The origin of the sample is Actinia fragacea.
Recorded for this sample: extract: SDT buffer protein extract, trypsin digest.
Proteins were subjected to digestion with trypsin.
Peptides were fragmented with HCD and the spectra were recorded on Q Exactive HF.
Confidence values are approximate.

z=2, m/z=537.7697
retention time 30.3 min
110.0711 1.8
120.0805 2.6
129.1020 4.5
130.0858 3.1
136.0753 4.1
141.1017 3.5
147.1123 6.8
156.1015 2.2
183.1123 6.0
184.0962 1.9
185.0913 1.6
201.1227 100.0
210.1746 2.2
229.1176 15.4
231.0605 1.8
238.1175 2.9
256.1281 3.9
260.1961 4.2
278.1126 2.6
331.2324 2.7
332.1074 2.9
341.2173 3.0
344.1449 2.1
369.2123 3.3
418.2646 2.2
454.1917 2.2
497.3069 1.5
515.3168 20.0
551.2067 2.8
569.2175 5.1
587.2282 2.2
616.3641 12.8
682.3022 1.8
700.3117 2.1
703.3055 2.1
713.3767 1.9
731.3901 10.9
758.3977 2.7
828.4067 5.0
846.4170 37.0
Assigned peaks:
m/z 147.11: y1
m/z 260.20: y2
m/z 331.23: y3
m/z 418.26: y4
m/z 515.32: y5
m/z 616.36: y6
m/z 731.39: y7
m/z 846.42: y8
m/z 229.12: b2
m/z 344.14: b3
m/z 129.10: y1-18
m/z 130.09: y1-17
m/z 497.31: y5-18
m/z 713.38: y7-18
m/z 828.41: y8-18
m/z 201.12: a2
m/z 185.09: internal PS
m/z 231.06: internal DD
m/z 238.12: internal PSA-18
m/z 256.13: internal PSA
m/z 332.11: internal DDT
m/z 369.21: internal PSAI
Peptide: DLDDTPSAIK
Confidence: firm
Modified residues: none
Chemical formula: C45H75N11O19
Precursor mass error: +0.7 ppm
Explained intensity: 83%
Bond coverage: 8 of 9
Protein match: Band 4.1-like protein 1 (LOC116288924, A0A6P8HGD4)
Measured neutral mass: 1073.525 Da